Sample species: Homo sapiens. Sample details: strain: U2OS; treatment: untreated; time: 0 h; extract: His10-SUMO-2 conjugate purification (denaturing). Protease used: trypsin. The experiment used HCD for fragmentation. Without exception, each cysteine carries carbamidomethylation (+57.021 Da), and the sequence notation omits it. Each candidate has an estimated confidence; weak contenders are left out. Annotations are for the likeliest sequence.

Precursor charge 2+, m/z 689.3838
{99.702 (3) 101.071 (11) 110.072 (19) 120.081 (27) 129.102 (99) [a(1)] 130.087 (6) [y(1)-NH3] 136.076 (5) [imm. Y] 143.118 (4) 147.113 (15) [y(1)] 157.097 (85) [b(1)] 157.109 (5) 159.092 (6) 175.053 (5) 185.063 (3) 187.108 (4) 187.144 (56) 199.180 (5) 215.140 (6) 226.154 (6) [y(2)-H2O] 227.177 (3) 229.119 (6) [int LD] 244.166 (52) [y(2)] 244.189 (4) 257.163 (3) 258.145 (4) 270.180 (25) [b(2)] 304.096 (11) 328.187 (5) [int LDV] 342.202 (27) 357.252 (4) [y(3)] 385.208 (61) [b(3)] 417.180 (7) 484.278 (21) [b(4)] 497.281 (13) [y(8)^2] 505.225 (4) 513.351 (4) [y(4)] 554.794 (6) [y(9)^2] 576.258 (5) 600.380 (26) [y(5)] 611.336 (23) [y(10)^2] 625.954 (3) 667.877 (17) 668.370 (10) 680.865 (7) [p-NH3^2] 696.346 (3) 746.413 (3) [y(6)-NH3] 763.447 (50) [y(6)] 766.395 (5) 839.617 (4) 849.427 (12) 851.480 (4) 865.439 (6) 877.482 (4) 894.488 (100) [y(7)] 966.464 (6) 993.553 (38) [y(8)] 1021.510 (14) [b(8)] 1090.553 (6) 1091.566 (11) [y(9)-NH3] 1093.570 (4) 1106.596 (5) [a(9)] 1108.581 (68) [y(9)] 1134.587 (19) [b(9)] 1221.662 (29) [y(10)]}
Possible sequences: {"[+43.0058]-ILDVMYSRLPK": "99%"}
Matched intensity: 72%
Measured neutral mass: 1376.753 Da
Stretches of unproven order: none